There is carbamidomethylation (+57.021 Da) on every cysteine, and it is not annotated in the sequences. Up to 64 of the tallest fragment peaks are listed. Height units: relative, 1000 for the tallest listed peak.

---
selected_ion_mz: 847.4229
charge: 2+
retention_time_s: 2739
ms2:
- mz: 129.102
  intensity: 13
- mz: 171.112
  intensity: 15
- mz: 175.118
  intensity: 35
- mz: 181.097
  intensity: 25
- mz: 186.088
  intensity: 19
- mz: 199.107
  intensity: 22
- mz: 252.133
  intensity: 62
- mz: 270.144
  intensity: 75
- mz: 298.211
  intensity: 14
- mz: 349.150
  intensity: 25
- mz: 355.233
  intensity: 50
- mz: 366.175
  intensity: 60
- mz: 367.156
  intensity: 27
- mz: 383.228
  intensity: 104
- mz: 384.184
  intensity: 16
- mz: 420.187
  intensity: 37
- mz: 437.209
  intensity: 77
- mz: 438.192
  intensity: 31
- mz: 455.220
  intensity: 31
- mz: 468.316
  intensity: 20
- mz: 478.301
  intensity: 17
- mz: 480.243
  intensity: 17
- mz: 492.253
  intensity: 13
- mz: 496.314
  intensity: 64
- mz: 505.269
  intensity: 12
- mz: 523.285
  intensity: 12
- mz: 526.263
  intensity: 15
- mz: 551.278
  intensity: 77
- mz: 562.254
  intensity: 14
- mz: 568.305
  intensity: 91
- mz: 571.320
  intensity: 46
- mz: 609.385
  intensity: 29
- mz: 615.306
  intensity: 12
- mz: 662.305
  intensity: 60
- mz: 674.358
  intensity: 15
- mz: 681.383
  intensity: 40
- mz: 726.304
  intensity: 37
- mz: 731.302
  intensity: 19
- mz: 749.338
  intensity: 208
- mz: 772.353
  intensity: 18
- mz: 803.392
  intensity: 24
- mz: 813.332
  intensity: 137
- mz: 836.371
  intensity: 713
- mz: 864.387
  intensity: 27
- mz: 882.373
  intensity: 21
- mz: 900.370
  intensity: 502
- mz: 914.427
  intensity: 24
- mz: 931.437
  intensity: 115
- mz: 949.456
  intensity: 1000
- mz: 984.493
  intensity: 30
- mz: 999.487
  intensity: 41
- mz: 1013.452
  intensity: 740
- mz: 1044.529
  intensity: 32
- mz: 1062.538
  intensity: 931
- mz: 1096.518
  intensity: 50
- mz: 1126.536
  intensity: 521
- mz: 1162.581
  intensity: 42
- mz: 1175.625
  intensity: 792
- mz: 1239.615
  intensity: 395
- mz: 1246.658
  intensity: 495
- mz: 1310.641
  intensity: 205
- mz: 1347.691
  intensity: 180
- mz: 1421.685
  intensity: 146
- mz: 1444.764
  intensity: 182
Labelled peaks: {"175.118": "y1", "726.304": "y5", "813.332": "y6", "900.370": "y7", "1013.452": "y8", "1126.536": "y9", "1239.615": "y10", "1310.641": "y11", "186.088": "b2", "384.184": "b4", "455.220": "b5", "568.305": "b6", "681.383": "b7", "662.305": "y5-CH4SO", "749.338": "y6-CH4SO", "836.371": "y7-CH4SO", "949.456": "y8-CH4SO", "1062.538": "y9-CH4SO", "1175.625": "y10-CH4SO", "1246.658": "y11-CH4SO", "803.392": "y14-NH3^2+", "366.175": "b4-H2O", "367.156": "b4-NH3", "437.209": "b5-H2O", "438.192": "b5-NH3", "551.278": "b6-NH3", "252.133": "int. PTA-H2O", "270.144": "int. PTA", "298.211": "int. ALL", "383.228": "int. PTAL"}
Shortlist:
- ANPTALLLSSCMM[Oxidation]LR 0.55
- ANPTALLLSSCM[Oxidation]MLR 0.45
Source protein: Isopropylmalate dehydrogenase-like domain-containing protein (PPAR00522_LOCUS17778, A0A7S0VFD1); Measured neutral mass: 1692.831 Da

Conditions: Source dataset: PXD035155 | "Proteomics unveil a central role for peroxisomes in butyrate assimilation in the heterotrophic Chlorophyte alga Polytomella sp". Organism(s): Polytomella sp. SAG 198.80. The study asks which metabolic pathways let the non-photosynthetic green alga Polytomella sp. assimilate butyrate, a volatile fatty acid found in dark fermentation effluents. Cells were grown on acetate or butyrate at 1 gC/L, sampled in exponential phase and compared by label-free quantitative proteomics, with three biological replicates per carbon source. Protease used: trypsin. Run on Q Exactive HF.